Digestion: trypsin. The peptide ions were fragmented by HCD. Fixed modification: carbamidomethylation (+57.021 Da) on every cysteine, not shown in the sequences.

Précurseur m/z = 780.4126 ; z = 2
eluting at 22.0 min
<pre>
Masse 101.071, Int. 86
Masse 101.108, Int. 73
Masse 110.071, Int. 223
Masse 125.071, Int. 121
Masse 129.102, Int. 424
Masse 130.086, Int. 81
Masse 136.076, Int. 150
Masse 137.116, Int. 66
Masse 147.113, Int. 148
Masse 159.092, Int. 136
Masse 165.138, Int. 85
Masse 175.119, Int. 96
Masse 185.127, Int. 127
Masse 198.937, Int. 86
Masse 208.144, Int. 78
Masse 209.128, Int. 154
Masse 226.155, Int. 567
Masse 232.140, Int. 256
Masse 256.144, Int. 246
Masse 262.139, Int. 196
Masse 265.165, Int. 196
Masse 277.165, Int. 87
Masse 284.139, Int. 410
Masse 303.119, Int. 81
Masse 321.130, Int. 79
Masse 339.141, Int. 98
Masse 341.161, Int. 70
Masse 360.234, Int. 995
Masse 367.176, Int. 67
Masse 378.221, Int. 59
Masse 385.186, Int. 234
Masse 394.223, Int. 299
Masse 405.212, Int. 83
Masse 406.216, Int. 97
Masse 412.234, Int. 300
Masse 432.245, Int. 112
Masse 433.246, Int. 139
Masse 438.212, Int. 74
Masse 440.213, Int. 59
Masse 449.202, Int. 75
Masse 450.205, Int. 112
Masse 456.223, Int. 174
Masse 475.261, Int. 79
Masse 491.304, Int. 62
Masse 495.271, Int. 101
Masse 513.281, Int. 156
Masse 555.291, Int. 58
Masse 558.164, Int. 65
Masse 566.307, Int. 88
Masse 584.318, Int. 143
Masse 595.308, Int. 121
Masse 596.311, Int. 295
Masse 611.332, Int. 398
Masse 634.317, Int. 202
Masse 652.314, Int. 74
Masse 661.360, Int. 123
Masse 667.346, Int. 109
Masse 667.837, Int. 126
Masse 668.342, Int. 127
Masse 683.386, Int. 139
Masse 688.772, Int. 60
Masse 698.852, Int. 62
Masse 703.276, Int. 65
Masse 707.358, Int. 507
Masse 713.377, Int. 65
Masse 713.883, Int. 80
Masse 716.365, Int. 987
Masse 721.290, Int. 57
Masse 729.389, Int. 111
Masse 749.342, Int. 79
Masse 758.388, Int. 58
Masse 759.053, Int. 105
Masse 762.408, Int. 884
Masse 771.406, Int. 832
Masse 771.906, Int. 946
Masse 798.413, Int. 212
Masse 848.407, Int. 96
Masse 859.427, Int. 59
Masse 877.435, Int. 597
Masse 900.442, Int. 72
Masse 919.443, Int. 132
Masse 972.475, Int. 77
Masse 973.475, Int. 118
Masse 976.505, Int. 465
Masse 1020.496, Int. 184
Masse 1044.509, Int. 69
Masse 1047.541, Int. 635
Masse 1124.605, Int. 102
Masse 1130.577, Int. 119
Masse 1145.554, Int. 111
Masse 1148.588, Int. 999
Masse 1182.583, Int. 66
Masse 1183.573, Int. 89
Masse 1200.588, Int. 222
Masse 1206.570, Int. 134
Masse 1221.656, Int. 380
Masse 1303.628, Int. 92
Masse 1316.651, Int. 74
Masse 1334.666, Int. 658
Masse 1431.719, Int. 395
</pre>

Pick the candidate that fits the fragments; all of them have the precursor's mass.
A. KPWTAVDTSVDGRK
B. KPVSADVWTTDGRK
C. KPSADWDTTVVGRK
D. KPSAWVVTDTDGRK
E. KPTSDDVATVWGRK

Answer: A

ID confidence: secure, 99%
Ions assigned:
m/z 1148.588: y11
m/z 360.234: y3
m/z 716.365: y13++
m/z 771.906: parent-H2O++ 13C
m/z 762.408: y7
m/z 771.406: parent-H2O++
m/z 1334.666: y12
m/z 1047.541: y10
m/z 877.435: y8
m/z 226.155: b2
m/z 707.358: b13++
m/z 976.505: y9
m/z 129.102: y1-H2O
m/z 284.139: internal-PW
m/z 1431.719: y13
m/z 412.234: b3
m/z 394.223: b3-H2O
m/z 256.144: internal-PW-CO
m/z 385.186: internal-PWT
m/z 1200.588: b11
m/z 798.413: b7
m/z 456.223: internal-PWTA
m/z 513.281: b4
m/z 209.128: b2-NH3
m/z 147.113: y1
m/z 584.318: b5
m/z 683.386: b6
m/z 159.092: imm(W)
m/z 668.342: y12++ 13C
m/z 667.837: y12++
m/z 661.360: y6
m/z 1130.577: y11-H2O
m/z 495.271: b4-H2O
m/z 566.307: b5-H2O
m/z 130.086: y1-NH3
m/z 475.261: y4
m/z 208.144: b2-H2O
m/z 1316.651: y12-H2O
m/z 101.108: a1
m/z 367.176: internal-PWT-H2O
m/z 1182.583: b11-H2O
m/z 698.852: b13-NH3++
m/z 859.427: y8-H2O
m/z 555.291: internal-PWTAV